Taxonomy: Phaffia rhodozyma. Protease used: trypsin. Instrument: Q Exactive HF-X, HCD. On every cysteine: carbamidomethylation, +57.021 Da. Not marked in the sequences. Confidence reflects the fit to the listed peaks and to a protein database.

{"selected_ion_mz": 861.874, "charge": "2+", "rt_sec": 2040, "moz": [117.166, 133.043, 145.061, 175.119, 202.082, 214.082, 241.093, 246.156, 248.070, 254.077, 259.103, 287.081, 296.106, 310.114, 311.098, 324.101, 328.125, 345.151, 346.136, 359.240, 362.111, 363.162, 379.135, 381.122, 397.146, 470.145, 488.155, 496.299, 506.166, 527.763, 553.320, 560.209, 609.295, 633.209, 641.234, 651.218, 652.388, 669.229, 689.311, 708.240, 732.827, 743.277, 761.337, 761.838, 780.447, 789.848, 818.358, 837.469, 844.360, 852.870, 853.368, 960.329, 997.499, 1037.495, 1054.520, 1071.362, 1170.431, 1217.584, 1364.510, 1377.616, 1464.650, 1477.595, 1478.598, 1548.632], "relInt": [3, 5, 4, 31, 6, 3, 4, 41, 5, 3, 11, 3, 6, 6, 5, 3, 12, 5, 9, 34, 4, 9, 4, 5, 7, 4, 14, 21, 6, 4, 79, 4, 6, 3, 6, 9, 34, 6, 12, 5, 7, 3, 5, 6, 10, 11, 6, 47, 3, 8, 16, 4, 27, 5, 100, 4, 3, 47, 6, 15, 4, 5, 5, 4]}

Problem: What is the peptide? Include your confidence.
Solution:
1. SGGGSCYGCGQVGHLAR (very high)

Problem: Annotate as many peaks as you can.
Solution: imm(C(cam)) 133.043; b2 145.061; y1 175.119; b3 202.082; b4-18 241.093; y2 246.156; internal SC 248.070; b4 259.103; internal CY-28 296.106; internal CY 324.101; b5-18 328.125; b5 346.136; y3 359.240; internal GGSC 362.111; internal CYG 381.122; b6-18 488.155; y4 496.299; b6 506.166; y10(2+) 527.763; y5 553.320; y11(2+) 609.295; a7 641.234; b7-18 651.218; y6 652.388; b7 669.229; y12(2+) 689.311; b8-18 708.240; y13(2+) 732.827; y14(2+) 761.337; y14(2+) M+1 761.838; y7 780.447; y15(2+) 789.848; y16(2+) 818.358; y8 837.469; parent-18(2+) 852.870; parent-17(2+) 853.368; y9 997.499; y10-17 1037.495; y10 1054.520; b11 1071.362; b12 1170.431; y11 1217.584; b14 1364.510; y12 1377.616; y13 1464.650; b15 1477.595; b15 M+1 1478.598; b16 1548.632

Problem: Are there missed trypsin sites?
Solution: Missed cleavages: none.